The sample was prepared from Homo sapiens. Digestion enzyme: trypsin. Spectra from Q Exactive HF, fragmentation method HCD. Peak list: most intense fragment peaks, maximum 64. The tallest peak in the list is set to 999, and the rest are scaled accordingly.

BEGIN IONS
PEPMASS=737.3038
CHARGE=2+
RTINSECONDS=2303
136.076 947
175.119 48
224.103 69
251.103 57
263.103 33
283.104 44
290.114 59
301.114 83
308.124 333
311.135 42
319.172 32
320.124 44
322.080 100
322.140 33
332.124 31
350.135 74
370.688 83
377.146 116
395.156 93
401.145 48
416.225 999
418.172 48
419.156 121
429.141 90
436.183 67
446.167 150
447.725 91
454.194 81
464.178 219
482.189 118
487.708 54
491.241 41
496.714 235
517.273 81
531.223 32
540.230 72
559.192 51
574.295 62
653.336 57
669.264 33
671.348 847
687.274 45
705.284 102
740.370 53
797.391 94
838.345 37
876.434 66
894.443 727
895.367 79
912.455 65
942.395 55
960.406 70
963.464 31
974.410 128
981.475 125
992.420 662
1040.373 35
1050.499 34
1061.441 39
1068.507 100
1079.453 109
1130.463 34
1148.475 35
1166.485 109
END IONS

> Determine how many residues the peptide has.
Number of residues: 15.

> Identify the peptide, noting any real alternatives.
#1 SGYSSPGS[Phospho]PGTPGSR: near certain, 99%

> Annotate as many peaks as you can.
416.23 y(4)+, 136.08 imm(Y), 671.35 y(7)+, 894.44 y(10)-H3PO4+, 992.42 y(10)+, 308.12 b(3)+, 496.71 y(10)++, 464.18 b(5)-H2O+, 974.41 y(10)-H2O+, 981.48 y(11)-H3PO4+, 482.19 b(5)+, 377.15 b(4)-H2O+, 1079.45 y(11)+, 1166.49 y(12)+, 705.28 b(8)-H3PO4+, 322.08 internal PGS[Phospho], 1068.51 y(12)-H3PO4+, 797.39 y(9)-H3PO4+, 395.16 b(4)+, 447.73 y(10)-H3PO4++, 370.69 y(8)-H3PO4++, 517.27 y(5)+, 454.19 a(5)+, 895.37 y(9)+, 540.23 y(11)++, 960.41 b(11)-H3PO4+, 574.30 y(6)+, 290.11 b(3)-H2O+, 653.34 y(7)-H2O+, 251.10 internal YS, 487.71 y(10)-H2O++, 740.37 y(8)-H3PO4+, 175.12 y(1)+, 491.24 y(11)-H3PO4++, 1061.44 y(11)-H2O+, 838.35 y(8)+, 1148.48 y(12)-H2O+, 1040.37 b(11)-H2O+, 319.17 y(3)+, 531.22 y(11)-H2O++

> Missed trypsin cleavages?
No missed cleavages.

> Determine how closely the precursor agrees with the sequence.
With a calculated m/z of 737.3039, the error comes to -0.2 ppm.